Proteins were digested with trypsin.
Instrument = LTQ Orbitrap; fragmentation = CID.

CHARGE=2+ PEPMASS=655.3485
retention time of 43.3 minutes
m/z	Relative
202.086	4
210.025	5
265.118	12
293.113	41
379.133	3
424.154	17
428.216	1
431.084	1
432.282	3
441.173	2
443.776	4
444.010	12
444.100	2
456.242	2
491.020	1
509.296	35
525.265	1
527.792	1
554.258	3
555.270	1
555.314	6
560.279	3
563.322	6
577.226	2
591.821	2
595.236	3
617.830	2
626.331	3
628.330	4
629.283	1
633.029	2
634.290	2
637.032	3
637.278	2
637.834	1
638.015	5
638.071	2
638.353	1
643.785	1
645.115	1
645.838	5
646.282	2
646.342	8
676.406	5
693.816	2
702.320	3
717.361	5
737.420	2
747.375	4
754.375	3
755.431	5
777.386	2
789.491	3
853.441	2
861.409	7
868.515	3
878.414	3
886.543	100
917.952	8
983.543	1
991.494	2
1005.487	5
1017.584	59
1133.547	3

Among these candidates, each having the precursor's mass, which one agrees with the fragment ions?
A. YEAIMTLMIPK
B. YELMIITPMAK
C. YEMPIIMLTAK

C fits best.

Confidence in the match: 0.99
Assignments: a(2) 265.118; b(2) 293.113; b(3) 424.154; y(4) 432.282; y(8)^2 443.776; y(9)^2 509.296; y(5) 563.322; b(5) 634.290; prec-H2O^2 646.342; y(6) 676.406; b(6) 747.375; y(7) 789.491; b(7) 878.414; y(8) 886.543; b(8) 991.494; y(9) 1017.584